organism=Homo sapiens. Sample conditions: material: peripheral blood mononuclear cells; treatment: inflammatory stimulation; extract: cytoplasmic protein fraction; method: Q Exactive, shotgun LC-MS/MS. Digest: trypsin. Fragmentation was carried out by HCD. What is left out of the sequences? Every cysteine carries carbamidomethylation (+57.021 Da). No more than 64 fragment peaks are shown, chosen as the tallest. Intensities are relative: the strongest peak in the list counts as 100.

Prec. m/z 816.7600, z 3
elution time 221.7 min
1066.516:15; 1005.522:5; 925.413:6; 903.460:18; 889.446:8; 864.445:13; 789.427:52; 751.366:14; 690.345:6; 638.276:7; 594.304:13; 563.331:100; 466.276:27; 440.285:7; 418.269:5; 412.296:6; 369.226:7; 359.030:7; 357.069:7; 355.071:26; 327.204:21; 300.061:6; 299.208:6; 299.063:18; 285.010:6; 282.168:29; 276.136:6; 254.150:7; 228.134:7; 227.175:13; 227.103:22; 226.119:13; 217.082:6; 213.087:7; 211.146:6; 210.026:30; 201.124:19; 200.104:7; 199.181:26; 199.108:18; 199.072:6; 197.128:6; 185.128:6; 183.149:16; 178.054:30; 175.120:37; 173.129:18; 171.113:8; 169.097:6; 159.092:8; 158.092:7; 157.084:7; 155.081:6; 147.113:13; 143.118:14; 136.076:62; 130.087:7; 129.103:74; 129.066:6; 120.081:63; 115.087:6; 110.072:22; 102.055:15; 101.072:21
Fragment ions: y1 = 175.120 | y3 = 369.226 | y4 = 466.276 | y5 = 563.331 | y5++ = 282.168 | y7 = 789.427 | y8 = 903.460 | y9 = 1066.516 | b2 = 227.175 | b5 = 440.285 | y1-NH3 = 158.092 | a2 = 199.181 | LGG internal = 228.134 | LGGV internal = 327.204 | immonium E = 102.055 | immonium Y = 136.076
Best match: ILGGVISAISEAAAQ(+0.98)YNPEPPPPR 65% / ILGGVISAISEAAAQYNPEPPPPR isolated at M+1 25%
Deamidation and a 13C precursor both add about 1 Da.
Source protein: Calpain small subunit 1 (CAPNS1, P04632)
Location: 61-84
Species: Homo sapiens